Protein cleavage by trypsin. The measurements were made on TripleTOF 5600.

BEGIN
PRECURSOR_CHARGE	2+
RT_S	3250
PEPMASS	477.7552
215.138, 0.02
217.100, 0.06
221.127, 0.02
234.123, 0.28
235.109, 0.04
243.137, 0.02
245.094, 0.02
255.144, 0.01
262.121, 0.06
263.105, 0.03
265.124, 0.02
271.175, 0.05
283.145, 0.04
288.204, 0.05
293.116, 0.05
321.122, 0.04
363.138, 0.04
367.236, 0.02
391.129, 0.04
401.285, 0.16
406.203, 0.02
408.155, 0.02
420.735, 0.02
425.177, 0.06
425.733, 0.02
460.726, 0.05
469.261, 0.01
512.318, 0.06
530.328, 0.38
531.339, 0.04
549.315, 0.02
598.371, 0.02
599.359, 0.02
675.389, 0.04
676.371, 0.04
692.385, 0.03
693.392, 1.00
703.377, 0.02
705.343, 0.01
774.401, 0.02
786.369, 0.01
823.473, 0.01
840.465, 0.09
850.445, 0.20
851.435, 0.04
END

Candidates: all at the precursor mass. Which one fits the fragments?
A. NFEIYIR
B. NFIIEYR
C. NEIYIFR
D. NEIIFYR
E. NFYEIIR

The peptide is NFYEIIR (E).

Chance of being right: 0.99
What each peak is: 234.123 (a2); 245.094 (b2-NH3); 262.121 (b2); 271.175 (y2-NH3); 288.204 (y2); 293.116 (int(YE)); 401.285 (y3); 408.155 (b3-NH3); 420.735 (y6++); 425.177 (b3); 512.318 (y4-H2O); 530.328 (y4); 675.389 (y5-H2O); 676.371 (y5-NH3); 693.392 (y5); 840.465 (y6)